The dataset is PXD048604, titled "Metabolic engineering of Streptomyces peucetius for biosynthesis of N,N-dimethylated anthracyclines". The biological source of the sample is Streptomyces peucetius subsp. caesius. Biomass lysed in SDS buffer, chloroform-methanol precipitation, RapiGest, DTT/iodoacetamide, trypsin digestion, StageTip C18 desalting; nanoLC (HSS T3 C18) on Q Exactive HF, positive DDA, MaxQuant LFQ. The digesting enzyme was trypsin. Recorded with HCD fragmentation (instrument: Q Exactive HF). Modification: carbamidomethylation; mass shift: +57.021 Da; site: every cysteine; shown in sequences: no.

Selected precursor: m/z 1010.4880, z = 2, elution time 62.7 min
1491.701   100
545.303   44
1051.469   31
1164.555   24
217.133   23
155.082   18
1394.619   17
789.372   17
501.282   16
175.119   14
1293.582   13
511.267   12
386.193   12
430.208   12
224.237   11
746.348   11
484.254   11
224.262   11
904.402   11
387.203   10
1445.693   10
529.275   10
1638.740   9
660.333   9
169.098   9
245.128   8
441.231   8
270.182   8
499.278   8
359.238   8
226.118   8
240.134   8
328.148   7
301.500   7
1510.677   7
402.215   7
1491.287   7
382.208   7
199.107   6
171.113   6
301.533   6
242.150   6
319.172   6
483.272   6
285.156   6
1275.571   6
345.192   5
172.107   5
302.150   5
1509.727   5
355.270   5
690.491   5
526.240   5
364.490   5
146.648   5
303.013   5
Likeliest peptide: VGAGPFPTELFDEDGEALR, very high, 99%
Matched intensity: 67%
Cleavages seen: 12 of 18
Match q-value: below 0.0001
Residues the ladder does not order: V1-G4, P7-T8, G15-E16, A17-L18
Fragment assignments:
y1: 175.12
y3: 359.24
y5: 545.30
y6: 660.33
y7: 789.37
y8: 904.40
y9: 1051.47
y9^2+: 526.24
y10: 1164.56
y11: 1293.58
y13: 1491.70
y13^2+: 746.35
y14: 1638.74
b4: 285.16
b5: 382.21
b6: 529.28
y11-H2O: 1275.57
b6-H2O: 511.27
a6: 501.28
int GP: 155.08
int PT-CO: 171.11
int PT: 199.11
int PF-CO: 217.13
int AGP: 226.12
int PF: 245.13
int GPF: 302.15
int PTE: 328.15
int PTEL: 441.23